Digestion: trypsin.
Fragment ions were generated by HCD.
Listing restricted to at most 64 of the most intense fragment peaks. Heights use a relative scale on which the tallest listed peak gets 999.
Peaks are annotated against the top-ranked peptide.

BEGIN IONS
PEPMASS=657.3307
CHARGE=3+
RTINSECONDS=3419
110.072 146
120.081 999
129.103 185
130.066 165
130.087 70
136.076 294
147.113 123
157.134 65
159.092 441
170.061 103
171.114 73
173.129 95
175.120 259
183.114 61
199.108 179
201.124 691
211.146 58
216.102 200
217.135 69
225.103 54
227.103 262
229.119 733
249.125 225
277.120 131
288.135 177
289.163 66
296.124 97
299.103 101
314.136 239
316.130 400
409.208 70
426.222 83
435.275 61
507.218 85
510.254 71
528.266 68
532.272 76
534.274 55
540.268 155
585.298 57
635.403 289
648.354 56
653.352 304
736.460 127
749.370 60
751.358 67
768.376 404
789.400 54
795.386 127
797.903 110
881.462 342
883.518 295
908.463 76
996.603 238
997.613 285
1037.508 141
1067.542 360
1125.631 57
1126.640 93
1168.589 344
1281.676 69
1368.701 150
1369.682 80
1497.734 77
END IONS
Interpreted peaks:
m/z 175.120: y1 +R
m/z 289.163: y2 +N
m/z 426.222: y3 +H
m/z 540.268: y4 +N
m/z 653.352: y5 +L
m/z 768.376: y6 +D
m/z 881.462: y7 +L
m/z 1067.542: y8 +W
m/z 534.274: y8^2+
m/z 1168.589: y9 +T
m/z 1281.676: y10 +L
m/z 1368.701: y11 +S
m/z 797.903: y13^2+ +PE
m/z 532.272: y13^3+
m/z 229.119: b2 +VE
m/z 751.358: y6-NH3
m/z 201.124: a2
m/z 199.108: int PE-CO
m/z 227.103: int PE
m/z 288.135: int TW
m/z 296.124: int PES-H2O
m/z 314.136: int PES
m/z 528.266: int PESLT
m/z 110.072: imm. H
m/z 120.081: imm. F
m/z 159.092: imm. W
Potential peptides:
1. VEFPESLTWLDLNHNR (confidence 0.99)
Modified residues: none; Molecular formula: C89H132N24O27; Theoretical neutral mass: 1968.9694 Da; Precursor mass error: +0.5 ppm; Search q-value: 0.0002; Stretches of unproven order: V1-E2, P4-E5
Further peaks fit a co-eluting peptide: FEELNMDLFR, 2+, precursor 657.31. Ions: b2 277.120, y3 435.275, y6 795.386, y7 908.463, y8 1037.508